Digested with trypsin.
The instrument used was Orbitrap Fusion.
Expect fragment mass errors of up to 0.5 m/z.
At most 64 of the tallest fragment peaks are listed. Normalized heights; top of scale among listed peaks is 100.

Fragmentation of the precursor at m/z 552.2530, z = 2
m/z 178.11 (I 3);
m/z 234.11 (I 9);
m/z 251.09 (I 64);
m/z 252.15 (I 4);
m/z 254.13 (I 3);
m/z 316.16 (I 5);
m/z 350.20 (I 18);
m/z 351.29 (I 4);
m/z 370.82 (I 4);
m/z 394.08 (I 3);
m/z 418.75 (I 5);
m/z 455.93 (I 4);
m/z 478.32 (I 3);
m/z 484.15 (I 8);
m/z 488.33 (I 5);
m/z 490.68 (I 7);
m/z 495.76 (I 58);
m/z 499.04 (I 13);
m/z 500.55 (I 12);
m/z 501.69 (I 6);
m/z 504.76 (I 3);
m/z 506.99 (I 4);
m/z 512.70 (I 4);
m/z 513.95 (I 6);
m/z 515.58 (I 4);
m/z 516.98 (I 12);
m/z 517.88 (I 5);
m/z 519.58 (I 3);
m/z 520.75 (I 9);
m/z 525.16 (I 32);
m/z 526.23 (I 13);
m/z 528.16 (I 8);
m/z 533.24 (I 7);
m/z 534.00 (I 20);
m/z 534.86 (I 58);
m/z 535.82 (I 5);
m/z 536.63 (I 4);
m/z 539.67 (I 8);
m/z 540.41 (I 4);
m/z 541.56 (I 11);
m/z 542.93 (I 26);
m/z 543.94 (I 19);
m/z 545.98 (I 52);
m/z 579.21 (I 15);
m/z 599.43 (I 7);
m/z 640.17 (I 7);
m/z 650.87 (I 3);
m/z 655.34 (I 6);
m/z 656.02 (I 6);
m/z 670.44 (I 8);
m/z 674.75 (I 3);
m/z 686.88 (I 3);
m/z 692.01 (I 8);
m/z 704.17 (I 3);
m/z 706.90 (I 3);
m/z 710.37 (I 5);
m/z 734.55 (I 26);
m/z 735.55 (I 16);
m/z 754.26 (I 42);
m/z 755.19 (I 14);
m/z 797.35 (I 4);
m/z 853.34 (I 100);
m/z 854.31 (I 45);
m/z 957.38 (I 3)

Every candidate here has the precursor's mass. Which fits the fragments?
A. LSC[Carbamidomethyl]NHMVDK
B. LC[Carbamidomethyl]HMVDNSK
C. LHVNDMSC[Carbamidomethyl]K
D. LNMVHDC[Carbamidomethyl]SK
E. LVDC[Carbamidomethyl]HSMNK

The peptide is LHVNDMSC[Carbamidomethyl]K (C). How many b and y ions does each candidate match? 2 for A, 3 for B, 12 for C, 5 for D and 3 for E.

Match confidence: 99%
Interpreted peaks: 234.11 is b(2)-NH3, 251.09 is b(2), 350.20 is b(3), 351.29 is b(3) isotope, 394.08 is y(3), 495.76 is y(8)(2+), 525.16 is y(4), 526.23 is y(4) isotope, 579.21 is b(5), 640.17 is y(5), 710.37 is b(6), 754.26 is y(6), 755.19 is y(6) isotope, 797.35 is b(7), 853.34 is y(7), 854.31 is y(7) isotope, 957.38 is b(8)